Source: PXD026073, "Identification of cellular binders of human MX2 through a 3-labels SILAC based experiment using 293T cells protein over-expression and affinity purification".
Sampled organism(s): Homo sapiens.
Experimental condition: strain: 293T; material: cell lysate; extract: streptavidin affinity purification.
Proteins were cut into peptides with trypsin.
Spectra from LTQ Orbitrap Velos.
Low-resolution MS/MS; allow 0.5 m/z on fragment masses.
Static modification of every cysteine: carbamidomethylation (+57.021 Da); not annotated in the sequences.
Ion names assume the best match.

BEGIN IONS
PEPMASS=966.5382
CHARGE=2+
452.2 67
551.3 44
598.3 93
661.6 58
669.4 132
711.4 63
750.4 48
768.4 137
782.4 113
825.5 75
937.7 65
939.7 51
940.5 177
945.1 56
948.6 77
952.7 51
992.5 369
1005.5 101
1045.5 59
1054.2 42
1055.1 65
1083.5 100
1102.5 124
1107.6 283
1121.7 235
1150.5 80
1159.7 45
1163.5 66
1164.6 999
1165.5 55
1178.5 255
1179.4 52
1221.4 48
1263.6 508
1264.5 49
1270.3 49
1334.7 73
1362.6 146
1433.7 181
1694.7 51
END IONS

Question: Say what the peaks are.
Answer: 1164.6 (y11) | 1263.6 (y12) | 992.5 (y9) | 1107.6 (y10) | 1433.7 (y14) | 940.5 (b10) | 1362.6 (y13) | 768.4 (b8) | 669.4 (b7) | 782.4 (y7) | 598.3 (y5) | 1150.5 (b12) | 825.5 (b9) | 1334.7 (b14) | 711.4 (y6) | 1165.5 (y11 isotope) | 1694.7 (b17) | 1264.5 (y12 isotope) | 750.4 (b8-H2O)

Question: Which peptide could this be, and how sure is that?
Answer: AQSLVAVVGDPIALCSIGR[Label:13C(6)] (confidence 0.99)

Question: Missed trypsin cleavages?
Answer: None.